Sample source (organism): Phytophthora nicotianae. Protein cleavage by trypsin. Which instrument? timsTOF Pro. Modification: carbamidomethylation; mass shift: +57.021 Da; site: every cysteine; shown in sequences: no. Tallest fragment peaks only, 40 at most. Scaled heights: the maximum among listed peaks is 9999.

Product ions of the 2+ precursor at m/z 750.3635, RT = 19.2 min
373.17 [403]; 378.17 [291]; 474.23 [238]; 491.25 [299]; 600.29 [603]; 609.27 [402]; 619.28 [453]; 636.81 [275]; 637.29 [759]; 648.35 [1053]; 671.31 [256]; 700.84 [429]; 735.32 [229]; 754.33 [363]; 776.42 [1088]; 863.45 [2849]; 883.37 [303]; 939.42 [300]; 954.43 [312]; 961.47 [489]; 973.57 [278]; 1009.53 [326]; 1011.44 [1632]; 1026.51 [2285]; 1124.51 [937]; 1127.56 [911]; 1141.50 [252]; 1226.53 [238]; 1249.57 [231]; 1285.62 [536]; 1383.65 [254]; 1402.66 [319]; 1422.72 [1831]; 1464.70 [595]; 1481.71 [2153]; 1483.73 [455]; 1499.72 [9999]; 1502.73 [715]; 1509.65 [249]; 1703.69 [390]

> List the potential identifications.
VDGTTYSQSMAIAR
How sure: firm, 99%

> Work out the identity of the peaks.
| m/z | ion |
|---|---|
| 373.17 | b4 |
| 474.23 | b5 |
| 619.28 | b6-18 |
| 637.29 | b6 |
| 648.35 | y6 |
| 700.84 | y13^2+ |
| 776.42 | y7 |
| 863.45 | y8 |
| 939.42 | b9 |
| 1026.51 | y9 |
| 1127.56 | y10 |
| 1141.50 | b11 |
| 1285.62 | y12 |
| 1383.65 | y13-17 |
| 1499.72 | precursor |

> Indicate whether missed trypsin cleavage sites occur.
None present.

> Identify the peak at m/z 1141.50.
At m/z 1141.50: b11, corresponding to the first 11 residues (VDGTTYSQSMA), charge 1+.

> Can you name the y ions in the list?
y6, y7, y8, y9, y10, y12 and y13.